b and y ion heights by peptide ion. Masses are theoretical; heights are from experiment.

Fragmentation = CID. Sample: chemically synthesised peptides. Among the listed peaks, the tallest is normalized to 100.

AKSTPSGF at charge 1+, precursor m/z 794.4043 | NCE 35
310.140  5 <y3+>
388.219  16 <b4+>
407.193  100 <y4+>
508.240  20 <y5+>
572.304  4 <b6+>
595.272  10 <y6+>
629.325  6 <b7+>
723.367  5 <y7+>

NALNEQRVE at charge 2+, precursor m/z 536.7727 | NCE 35
186.087  14 <b2+>
247.129  16 <y2+>
299.171  48 <b3+>
387.691  1 <y6++>
403.230  29 <y3+>
413.214  32 <b4+>
444.233  30 <y7++>
463.246  74 <b8++>
479.751  8 <y8++>
531.289  20 <y4+>
542.257  2 <b5+>
660.331  27 <y5+>
670.315  10 <b6+>
774.374  100 <y6+>
826.417  26 <b7+>
887.458  42 <y7+>
925.485  21 <b8+>

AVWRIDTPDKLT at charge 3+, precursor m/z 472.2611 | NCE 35
171.113  9 <b2+>
287.166  8 <y5++>
337.690  2 <y6++>
371.206  2 <b6++>
421.730  9 <b7++>
529.796  2 <y9++>
573.324  10 <y5+>
591.817  1 <b10++>
622.835  100 <y10++>
648.359  4 <b11++>
672.370  2 <y11++>
674.372  2 <y6+>
741.404  1 <b6+>
842.452  3 <b7+>

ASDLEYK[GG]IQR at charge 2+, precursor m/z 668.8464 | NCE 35
274.103  14 <b3+>
303.178  25 <y2+>
387.187  8 <b4+>
411.235  6 <y5++>
416.262  49 <y3+>
475.756  3 <y6++>
516.230  23 <b5+>
517.761  5 <b8++>
532.298  21 <y7++>
589.812  31 <y8++>
633.328  17 <y9++>
658.399  45 <y4+>
679.293  11 <b6+>
821.463  100 <y5+>
921.431  26 <b7+>
950.505  56 <y6+>
1034.515  20 <b8+>
1063.589  9 <y7+>
1162.574  34 <b9+>
1178.616  4 <y8+>

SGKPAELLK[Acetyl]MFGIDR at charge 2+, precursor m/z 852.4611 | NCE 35
273.156  3 <b3+>
290.146  2 <y2+>
370.208  2 <b4+>
403.230  3 <y3+>
441.246  2 <b5+>
460.251  15 <y4+>
570.288  8 <b6+>
607.320  20 <y5+>
683.372  11 <b7+>
707.892  2 <b13++>
716.387  23 <y12++>
738.360  32 <y6+>
780.434  19 <y13++>
796.456  14 <b8+>
808.945  2 <y14++>
908.466  36 <y7+>
966.562  16 <b9+>
1021.550  33 <y8+>
1097.602  12 <b10+>
1134.634  26 <y9+>
1244.671  13 <b11+>
1263.677  14 <y10+>
1301.692  4 <b12+>
1334.714  7 <y11+>
1414.776  6 <b13+>
1431.766  100 <y12+>
1529.803  8 <b14+>

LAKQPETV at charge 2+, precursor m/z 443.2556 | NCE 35
185.128  33 <b2+>
219.134  25 <y2+>
313.223  7 <b3+>
334.192  5 <b6++>
348.177  2 <y3+>
351.195  1 <y6++>
384.716  53 <b7++>
386.714  5 <y7++>
538.335  2 <b5+>
573.288  12 <y5+>
667.377  35 <b6+>
701.383  100 <y6+>
768.425  17 <b7+>
772.420  22 <y7+>

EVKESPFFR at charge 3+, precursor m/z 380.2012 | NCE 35
161.597  2 <y2++>
175.119  6 <y1+>
235.132  1 <y3++>
283.658  100 <y4++>
287.148  1 <b5++>
322.187  81 <y2+>
327.174  29 <y5++>
335.674  2 <b6++>
357.213  4 <b3+>
409.208  2 <b7++>
455.743  13 <y7++>
469.256  54 <y3+>
482.742  1 <b8++>
486.256  7 <b4+>
505.277  2 <y8++>
566.309  20 <y4+>
573.288  6 <b5+>
653.341  8 <y5+>